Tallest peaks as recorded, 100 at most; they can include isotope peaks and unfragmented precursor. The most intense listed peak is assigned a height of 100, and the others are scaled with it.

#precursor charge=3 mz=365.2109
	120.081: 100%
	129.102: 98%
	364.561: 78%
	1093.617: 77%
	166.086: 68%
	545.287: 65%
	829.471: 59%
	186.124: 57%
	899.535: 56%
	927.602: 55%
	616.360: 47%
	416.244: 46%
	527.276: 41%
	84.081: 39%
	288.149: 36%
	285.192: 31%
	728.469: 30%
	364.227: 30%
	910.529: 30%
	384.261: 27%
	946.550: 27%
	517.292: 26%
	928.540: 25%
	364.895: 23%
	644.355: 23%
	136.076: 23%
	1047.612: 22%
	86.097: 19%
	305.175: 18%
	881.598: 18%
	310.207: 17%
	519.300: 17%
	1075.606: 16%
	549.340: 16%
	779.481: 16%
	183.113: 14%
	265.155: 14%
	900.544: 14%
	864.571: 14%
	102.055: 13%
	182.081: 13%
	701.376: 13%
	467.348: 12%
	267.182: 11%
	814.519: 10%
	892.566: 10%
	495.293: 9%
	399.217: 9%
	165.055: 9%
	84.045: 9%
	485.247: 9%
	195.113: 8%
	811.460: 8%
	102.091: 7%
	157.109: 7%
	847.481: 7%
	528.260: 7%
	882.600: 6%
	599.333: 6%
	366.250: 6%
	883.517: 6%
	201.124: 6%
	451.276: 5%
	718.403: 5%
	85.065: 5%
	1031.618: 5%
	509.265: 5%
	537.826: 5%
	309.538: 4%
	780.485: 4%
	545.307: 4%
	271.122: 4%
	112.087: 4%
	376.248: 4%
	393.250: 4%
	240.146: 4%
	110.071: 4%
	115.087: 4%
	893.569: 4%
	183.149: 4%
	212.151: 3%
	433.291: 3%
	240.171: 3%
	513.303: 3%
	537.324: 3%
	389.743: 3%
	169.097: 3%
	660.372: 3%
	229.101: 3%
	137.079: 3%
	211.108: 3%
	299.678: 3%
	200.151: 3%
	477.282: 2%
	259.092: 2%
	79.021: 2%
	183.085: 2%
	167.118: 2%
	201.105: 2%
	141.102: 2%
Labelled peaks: 166.09 y1+, 265.16 y2+, 393.25 y3+, 549.34 y5+, 288.15 b2+, 416.24 b3+, 545.29 b4+, 644.36 b5+, 701.38 b6+, 829.47 b7+, 928.54 b8+, 660.37 y6-H2O+, 271.12 b2-NH3+, 399.22 b3-NH3+, 527.28 b4-H2O+, 528.26 b4-NH3+, 811.46 b7-H2O+, 910.53 b8-H2O+, 517.29 a4+, 616.36 a5+, 900.54 a8+, 1093.62 prec+, 285.19 int VGK, 384.26 int VGKV, 84.05 imm E-H2O, 84.08 imm K-NH3, 102.06 imm E, 112.09 imm R-NH3, 120.08 imm F
Sequence: RMKEVGKVF
Match confidence: 0.99
Chemical formula: C49H84N14O12S; Theoretical neutral mass: 1092.6114 Da; Precursor mass error: -0.5 ppm; Matched intensity: 49%; Bond coverage: 7 of 8; Precursor neutral mass: 1092.611 Da; Order taken from the database: R1-M2

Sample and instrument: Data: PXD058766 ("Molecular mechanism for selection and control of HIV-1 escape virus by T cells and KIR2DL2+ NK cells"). Species listed for the study: Homo sapiens and Human immunodeficiency virus 1. Recorded for this sample: strain: CD4.221-C*12:02; material: B lymphoblastoid cells; treatment: HIV-1 NL4-3 PolV472A infection; genotype: virus Pol V472A mutant; time: 3 days post infection; extract: HLA class I peptides (W6/32 immunoprecipitation); fraction: even fraction pool. The analysis was done without digesting the sample with a protease. Run on Q Exactive HF.